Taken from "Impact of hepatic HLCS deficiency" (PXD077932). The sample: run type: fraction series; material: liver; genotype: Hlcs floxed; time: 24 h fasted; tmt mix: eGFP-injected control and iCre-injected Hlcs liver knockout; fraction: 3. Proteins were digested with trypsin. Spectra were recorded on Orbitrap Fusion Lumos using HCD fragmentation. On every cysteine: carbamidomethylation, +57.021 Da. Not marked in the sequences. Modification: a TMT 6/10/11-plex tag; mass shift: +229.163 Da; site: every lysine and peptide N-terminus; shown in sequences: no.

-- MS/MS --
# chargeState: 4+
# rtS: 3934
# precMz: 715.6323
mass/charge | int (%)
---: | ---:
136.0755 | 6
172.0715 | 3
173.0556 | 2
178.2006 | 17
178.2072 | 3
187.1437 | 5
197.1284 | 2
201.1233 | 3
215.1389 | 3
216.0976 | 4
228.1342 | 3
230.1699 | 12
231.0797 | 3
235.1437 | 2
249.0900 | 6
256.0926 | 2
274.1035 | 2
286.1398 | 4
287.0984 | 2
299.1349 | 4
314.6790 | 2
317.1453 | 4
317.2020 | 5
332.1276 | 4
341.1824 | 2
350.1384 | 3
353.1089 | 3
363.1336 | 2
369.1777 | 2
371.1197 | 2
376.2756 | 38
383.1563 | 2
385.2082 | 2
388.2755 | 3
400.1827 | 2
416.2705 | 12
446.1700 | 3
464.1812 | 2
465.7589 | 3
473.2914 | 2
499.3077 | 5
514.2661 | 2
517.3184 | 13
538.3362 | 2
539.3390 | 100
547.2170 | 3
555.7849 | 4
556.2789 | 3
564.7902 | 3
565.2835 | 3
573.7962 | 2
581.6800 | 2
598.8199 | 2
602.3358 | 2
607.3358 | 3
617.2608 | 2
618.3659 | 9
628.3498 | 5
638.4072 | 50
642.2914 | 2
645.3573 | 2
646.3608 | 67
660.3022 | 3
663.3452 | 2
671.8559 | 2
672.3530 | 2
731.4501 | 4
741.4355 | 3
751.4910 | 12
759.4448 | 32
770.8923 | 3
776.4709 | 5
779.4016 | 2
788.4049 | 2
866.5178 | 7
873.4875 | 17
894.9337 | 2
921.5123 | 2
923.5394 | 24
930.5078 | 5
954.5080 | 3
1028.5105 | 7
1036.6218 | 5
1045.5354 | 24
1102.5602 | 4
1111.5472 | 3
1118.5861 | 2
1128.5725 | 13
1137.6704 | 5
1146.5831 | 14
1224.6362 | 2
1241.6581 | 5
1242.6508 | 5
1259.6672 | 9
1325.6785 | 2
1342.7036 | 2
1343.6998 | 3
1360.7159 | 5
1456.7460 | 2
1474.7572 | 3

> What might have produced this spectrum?
1. SVTELNGDTITNTM(ox)TLGDIVYK: high

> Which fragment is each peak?
mz,ion
539.3390,y2
646.3608,b4
638.4072,y3
376.2756,y1
759.4448,b5
923.5394,y6
1045.5354,b8
873.4875,b6
1146.5831,b9
517.3184,b3
1128.5725,b9-H2O
416.2705,b2
751.4910,y4
230.1699,intact tag
1259.6672,b10
618.3659,a4
1028.5105,b8-NH3
866.5178,y5
249.0900,int TM(ox)
136.0755,imm(Y)
317.2020,b1
930.5078,b7
499.3077,b3-H2O
628.3498,b4-H2O
187.1437,int TI-CO
1242.6508,b10-NH3
1360.7159,b11
1036.6218,y7
1137.6704,y8
1241.6581,b10-H2O
216.0976,int TN
332.1276,int TM(ox)T-H2O
286.1398,int LGD
731.4501,a5
317.1453,int TNT
299.1349,int TNT-H2O
741.4355,b5-H2O
1474.7572,b12
1343.6998,b11-NH3
388.2755,a2
215.1389,int TI
228.1342,int LN
172.0715,int NG
201.1233,int VT
231.0797,int TM(ox)-H2O
350.1384,int TM(ox)T
1342.7036,b11-H2O
197.1284,int TI-H2O
274.1035,int GDT
256.0926,int GDT-H2O
287.0984,int NGD
464.1812,int TNTM(ox)
363.1336,int NTM(ox)
400.1827,int LNGD
1118.5861,a9
385.2082,int GDIV
173.0556,int GD
1456.7460,b12-H2O

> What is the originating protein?
Fatty acid-binding protein, liver (Fabp1, P12710), residues 100 to 121.

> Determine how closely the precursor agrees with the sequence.
The mass error is +0.4 ppm, as the calculated m/z is 715.6320.